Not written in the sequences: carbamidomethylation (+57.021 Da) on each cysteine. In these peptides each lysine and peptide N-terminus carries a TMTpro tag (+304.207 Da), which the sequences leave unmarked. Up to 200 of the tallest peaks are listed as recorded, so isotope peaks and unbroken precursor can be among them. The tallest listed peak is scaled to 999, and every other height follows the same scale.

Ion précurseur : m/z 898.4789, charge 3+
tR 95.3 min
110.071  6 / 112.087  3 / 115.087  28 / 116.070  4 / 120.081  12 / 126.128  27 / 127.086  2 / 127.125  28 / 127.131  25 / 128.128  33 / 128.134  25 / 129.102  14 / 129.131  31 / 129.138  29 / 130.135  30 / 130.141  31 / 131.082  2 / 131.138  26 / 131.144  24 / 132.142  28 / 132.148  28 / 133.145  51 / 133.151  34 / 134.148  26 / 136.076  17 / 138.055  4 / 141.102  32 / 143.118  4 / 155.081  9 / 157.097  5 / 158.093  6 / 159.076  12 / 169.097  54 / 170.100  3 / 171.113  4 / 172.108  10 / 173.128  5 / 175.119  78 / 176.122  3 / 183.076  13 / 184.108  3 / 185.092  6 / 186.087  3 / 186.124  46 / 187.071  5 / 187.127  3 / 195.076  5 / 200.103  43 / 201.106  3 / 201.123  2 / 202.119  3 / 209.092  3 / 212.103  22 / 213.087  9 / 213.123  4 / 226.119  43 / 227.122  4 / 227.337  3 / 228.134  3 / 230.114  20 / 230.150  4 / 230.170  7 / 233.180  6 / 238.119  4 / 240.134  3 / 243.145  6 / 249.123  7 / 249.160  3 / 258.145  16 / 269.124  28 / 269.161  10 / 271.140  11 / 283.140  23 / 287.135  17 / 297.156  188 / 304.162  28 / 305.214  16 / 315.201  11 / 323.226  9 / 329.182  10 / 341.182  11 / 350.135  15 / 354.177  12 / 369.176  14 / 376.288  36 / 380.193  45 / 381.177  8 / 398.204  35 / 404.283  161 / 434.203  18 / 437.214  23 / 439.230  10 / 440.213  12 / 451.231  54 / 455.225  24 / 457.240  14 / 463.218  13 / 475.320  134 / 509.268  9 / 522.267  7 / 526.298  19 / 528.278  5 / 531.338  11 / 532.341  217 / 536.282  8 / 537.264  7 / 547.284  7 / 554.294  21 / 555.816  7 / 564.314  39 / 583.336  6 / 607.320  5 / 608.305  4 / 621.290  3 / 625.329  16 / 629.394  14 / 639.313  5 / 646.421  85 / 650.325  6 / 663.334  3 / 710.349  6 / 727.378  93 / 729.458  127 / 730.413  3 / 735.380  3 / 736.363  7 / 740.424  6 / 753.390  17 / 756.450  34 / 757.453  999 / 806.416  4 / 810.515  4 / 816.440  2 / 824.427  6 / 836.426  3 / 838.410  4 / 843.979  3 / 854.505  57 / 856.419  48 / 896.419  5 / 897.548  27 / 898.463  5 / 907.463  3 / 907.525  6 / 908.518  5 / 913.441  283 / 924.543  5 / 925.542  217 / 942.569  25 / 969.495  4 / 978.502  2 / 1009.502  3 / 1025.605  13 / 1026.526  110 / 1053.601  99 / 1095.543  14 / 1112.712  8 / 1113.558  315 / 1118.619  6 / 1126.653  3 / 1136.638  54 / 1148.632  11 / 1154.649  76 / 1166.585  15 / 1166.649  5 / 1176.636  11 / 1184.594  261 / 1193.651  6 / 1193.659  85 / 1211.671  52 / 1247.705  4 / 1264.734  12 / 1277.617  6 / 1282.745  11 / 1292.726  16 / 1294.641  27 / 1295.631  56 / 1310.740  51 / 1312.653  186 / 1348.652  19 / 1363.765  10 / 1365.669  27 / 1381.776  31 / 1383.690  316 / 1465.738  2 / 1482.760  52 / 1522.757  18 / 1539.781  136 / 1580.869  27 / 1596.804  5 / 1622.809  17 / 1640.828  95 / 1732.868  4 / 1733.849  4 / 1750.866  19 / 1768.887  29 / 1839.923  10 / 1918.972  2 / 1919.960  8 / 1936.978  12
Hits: {"VAGPQPAQTGVAQASLGEYLFER": "secure, 99%"}
Mods: only the fixed ones; Chemical formula: C114[13C]7H190N30[15N]2O37; Error: +0.1 ppm; Intensity explained: 89%; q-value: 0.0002; Residues the ladder does not order: none
Identified fragments: 175.119 (y1) | 304.162 (y2) | 451.231 (y3) | 226.119 (y3^2+) | 564.314 (y4) | 727.378 (y5) | 856.419 (y6) | 913.441 (y7) | 1026.526 (y8) | 1113.558 (y9) | 1184.594 (y10) | 1312.653 (y11) | 1383.690 (y12) | 1482.760 (y13) | 1539.781 (y14) | 1640.828 (y15) | 1768.887 (y16) | 1839.923 (y17) | 1936.978 (y18) | 404.283 (b1) | 475.320 (b2) | 532.341 (b3) | 629.394 (b4) | 757.453 (b5) | 854.505 (b6) | 925.542 (b7) | 1053.601 (b8) | 1154.649 (b9) | 1211.671 (b10) | 1310.740 (b11) | 1381.776 (b12) | 1580.869 (b14) | 158.093 (y1-17) | 287.135 (y2-17) | 434.203 (y3-17) | 547.284 (y4-17) | 710.349 (y5-17) | 838.410 (y6-18) | 896.419 (y7-17) | 1009.502 (y8-17) | 1095.543 (y9-18) | 1166.585 (y10-18) | 1294.641 (y11-18) | 1295.631 (y11-17) | 1365.669 (y12-18) | 1465.738 (y13-17) | 1522.757 (y14-17) | 1622.809 (y15-18) | 1750.866 (y16-18) | 1918.972 (y18-18) | 1919.960 (y18-17) | 740.424 (b5-17) | 907.525 (b7-18) | 1136.638 (b9-18) | 1193.659 (b10-18) | 1292.726 (b11-18) | 1363.765 (b12-18) | 376.288 (a1) | 729.458 (a5) | 897.548 (a7) | 1025.605 (a8) | 1126.653 (a9) | 1282.745 (a11) | 127.086 (internal GP-28) | 129.102 (internal GV-28) | 131.082 (internal TG-28) | 141.102 (internal PA-28) | 143.118 (internal VA-28) | 155.081 (internal GP) | 157.097 (internal GV) | 159.076 (internal TG) | 169.097 (internal PA) | 171.113 (internal VA) | 172.108 (internal AQ-28) | 173.128 (internal SL-28) | 187.071 (internal GE) | 200.103 (internal AQ) | 201.123 (internal SL) | 202.119 (internal QT-28) | 212.103 (internal QT-18) | 228.134 (internal GVA) | 230.114 (internal QT) | 240.134 (internal TGV-18) | 258.145 (internal TGV) | 271.140 (internal AQA) | 283.140 (internal GPQ) | 297.156 (internal QPA) | 329.182 (internal TGVA) | 350.135 (internal GEY) | 354.177 (internal AGPQ) | 380.193 (internal GPQP) | 398.204 (internal PAQT) | 455.225 (internal PAQTG) | 463.218 (internal LGEY) | 522.267 (internal PQPAQ) | 554.294 (internal PAQTGV) | 112.087 (imm(R-17)) | 120.081 (imm(F)) | 136.076 (imm(Y)) | 305.214 (intact tag) | 126.128 (tag reporter) | 127.125 (tag reporter) | 127.131 (tag reporter) | 128.128 (tag reporter) | 128.134 (tag reporter) | 129.131 (tag reporter) | 129.138 (tag reporter) | 130.135 (tag reporter) | 130.141 (tag reporter) | 131.138 (tag reporter) | 131.144 (tag reporter) | 132.142 (tag reporter) | 132.148 (tag reporter) | 133.145 (tag reporter) | 133.151 (tag reporter) | 134.148 (tag reporter) | 170.100 (internal PA iso1) | 176.122 (y1 iso1) | 201.106 (internal AQ iso1)

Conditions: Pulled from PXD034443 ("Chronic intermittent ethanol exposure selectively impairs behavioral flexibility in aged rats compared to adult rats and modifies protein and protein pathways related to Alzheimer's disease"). Sample species: Rattus norvegicus. Conditions of this sample: material: hippocampus; time: young adult (8 weeks old at start); tmt mix: ethanol gavage and water gavage rats; fraction: 1. Proteins were subjected to digestion with trypsin. Recorded on Q Exactive HF.